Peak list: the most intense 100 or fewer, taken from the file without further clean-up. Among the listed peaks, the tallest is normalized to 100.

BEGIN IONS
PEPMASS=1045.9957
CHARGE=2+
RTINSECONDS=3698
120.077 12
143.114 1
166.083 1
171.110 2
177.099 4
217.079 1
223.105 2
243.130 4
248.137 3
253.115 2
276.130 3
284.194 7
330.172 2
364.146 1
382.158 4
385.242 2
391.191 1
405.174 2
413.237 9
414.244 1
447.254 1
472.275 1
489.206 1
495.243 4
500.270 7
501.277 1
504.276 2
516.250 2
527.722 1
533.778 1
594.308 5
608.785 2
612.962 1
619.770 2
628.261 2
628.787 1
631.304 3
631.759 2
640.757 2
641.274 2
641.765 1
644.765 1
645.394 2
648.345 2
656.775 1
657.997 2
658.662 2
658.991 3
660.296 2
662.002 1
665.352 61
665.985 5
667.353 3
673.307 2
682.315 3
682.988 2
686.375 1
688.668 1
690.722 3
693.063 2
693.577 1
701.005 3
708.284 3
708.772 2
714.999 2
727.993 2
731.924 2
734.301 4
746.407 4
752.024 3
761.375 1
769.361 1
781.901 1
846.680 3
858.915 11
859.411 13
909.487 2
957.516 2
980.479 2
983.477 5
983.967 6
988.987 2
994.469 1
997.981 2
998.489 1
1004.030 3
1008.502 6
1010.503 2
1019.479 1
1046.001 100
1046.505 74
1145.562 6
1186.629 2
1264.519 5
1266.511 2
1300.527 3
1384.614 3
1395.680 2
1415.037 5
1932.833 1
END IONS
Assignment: LGIADLVEPETDDQGNYNK [uncertain]
Precursor neutral mass: 2089.977 Da
Matched peaks:
parent++	1046.001
parent++ 13C	1046.505
b3+	284.194
b2+	171.110
y11-H2O++	631.759
y9++	527.722

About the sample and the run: The sample was sourced from Cuniculiplasma divulgatum. The enzyme used for digestion was trypsin.